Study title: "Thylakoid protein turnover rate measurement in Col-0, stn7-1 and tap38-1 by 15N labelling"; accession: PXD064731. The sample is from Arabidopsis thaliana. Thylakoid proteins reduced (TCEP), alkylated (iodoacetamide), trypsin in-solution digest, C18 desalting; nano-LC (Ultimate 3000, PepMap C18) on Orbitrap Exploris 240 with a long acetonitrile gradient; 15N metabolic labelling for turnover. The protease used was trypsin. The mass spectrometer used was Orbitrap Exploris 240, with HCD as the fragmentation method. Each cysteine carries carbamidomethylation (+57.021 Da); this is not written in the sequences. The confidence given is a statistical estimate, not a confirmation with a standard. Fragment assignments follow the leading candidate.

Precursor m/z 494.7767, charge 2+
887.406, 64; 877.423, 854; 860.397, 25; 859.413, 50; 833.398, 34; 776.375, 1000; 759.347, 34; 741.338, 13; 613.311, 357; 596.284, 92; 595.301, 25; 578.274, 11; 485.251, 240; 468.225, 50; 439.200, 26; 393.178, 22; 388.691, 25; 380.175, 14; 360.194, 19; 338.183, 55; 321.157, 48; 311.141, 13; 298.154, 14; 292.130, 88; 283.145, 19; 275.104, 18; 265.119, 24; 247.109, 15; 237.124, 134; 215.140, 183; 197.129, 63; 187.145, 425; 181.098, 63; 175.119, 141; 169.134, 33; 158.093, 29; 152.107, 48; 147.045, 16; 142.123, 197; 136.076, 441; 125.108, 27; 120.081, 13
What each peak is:
- 175.12: y1 +R
- 158.09: a2
Proposed peptide: ANDLTSIVR
Match probability: 60%
Runners-up: something else (40%)